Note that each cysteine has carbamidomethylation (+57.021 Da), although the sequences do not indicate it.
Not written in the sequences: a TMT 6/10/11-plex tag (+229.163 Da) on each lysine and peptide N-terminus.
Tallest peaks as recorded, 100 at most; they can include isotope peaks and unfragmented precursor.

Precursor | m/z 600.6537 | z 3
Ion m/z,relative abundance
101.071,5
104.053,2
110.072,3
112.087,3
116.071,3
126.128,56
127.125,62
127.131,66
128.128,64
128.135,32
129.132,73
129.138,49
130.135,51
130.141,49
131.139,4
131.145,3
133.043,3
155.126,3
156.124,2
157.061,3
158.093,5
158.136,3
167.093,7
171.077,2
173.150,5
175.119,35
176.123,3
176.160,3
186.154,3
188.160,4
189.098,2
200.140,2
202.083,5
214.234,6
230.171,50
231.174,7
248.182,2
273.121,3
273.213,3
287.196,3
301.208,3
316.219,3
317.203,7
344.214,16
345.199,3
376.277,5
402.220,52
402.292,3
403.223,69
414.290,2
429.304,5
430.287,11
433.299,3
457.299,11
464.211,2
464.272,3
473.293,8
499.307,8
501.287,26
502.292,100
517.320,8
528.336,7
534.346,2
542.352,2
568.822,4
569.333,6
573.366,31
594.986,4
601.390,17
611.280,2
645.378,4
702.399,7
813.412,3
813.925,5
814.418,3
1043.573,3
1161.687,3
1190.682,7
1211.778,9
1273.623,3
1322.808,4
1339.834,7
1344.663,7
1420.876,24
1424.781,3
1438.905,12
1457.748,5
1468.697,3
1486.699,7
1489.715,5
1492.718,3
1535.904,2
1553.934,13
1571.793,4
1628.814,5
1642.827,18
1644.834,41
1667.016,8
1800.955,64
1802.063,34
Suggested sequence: NIACSGKFSSDR, 0.90
Precursor mass error: -0.5 ppm; Bond coverage: 6 of 11; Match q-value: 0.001; Source protein: Glycogen phosphorylase, brain form (PYGB, P11216); Observed mass: 1798.939 Da; Stretches of unproven order: C4-K7, S9-D11
Peak labels: 175.12 is y1, 464.21 is y4, 611.28 is y5, 344.21 is b1, 457.30 is b2, 528.34 is b3, 158.09 is y1-NH3, 273.12 is y2-NH3, 316.22 is a1, 429.30 is a2, 112.09 is Imm-R-NH3, 133.04 is Imm-C(cam), 230.17 is whole tag, 126.13 is reporter, 127.13 is reporter, 127.13 is reporter, 128.13 is reporter, 128.14 is reporter, 129.13 is reporter, 129.14 is reporter, 130.14 is reporter, 130.14 is reporter, 131.14 is reporter, 131.15 is reporter, 176.12 is y1 isotope, 231.17 is whole tag isotope

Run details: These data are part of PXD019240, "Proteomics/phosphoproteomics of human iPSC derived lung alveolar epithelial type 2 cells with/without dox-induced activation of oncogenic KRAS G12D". The sample comes from Homo sapiens. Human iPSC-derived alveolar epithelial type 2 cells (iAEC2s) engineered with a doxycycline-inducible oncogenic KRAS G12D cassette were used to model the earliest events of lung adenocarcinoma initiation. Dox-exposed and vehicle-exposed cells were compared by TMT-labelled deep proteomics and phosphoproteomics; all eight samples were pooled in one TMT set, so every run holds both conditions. Recorded for this sample: strain: iPSC line with NKX2-1 GFP and SFTPC tdTomato reporters; material: iPSC-derived alveolar epithelial type 2 cells; genotype: doxycycline-inducible KRAS G12D in AAVS1; extract: whole proteome; tmt mix: doxycycline vs vehicle. Protein digestion was performed with trypsin. Mass spectrometer: Q Exactive HF-X. Fragment m/z values are singly charged equivalents where a charge could be assigned, and as recorded otherwise.